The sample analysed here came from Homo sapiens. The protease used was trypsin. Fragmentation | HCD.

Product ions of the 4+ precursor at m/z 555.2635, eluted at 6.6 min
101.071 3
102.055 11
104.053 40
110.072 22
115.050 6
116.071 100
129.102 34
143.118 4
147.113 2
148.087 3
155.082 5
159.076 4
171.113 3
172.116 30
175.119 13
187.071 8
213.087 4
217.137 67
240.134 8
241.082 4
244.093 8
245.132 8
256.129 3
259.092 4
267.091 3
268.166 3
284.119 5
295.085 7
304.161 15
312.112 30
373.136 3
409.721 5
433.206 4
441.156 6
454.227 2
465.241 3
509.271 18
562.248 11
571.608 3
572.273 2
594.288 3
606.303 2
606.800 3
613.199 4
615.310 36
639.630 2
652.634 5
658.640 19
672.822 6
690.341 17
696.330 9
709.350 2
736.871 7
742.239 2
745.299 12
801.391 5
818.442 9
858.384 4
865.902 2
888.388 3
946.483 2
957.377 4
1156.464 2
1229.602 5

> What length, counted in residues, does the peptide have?
19 amino acid residues.

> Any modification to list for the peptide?
None to report.

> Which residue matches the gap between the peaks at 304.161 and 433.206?
Gap 129.045: glutamate (E), residue mass 129.043.

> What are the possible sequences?
MLGGEEEKDPDAQKKEEER
Confidence: confident, 99%

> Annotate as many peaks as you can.
* 217.137 = a2
* 104.053 = Imm-M
* 615.310 = y10++
* 658.640 = y17+++
* 509.271 = y8++
* 690.341 = y5
* 304.161 = y2
* 175.119 = y1
* 102.055 = Imm-E
* 562.248 = y4
* 818.442 = y6
* 696.330 = y18+++
* 187.071 = int GE
* 245.132 = b2
* 244.093 = int GGE
* 736.871 = y12++
* 672.822 = y11++
* 115.050 = int GG
* 409.721 = y6++
* 801.391 = y13++
* 1229.602 = y10
* 259.092 = int EE
* 159.076 = int GE-CO
* 213.087 = int DP
* 433.206 = y3
* 241.082 = int EE-H2O
* 143.118 = int LG-CO
* 171.113 = int LG
* 101.071 = Imm-Q
* 465.241 = y7-NH3++
* 606.800 = y10-NH3++
* 373.136 = int GGEE
* 606.303 = y10-H2O++
* 865.902 = y14++
* 639.630 = y16+++
* 946.483 = y7

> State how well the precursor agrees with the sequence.
Calculated m/z: 555.2628; error: +1.3 ppm.

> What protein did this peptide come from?
Complexin-2 (CPLX2, Q6PUV4), residues 19 to 37.

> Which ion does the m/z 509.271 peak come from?
Ion: y8++. m/z: 509.271. Corresponds to the last 8 residues (AQKKEEER), charge 2+.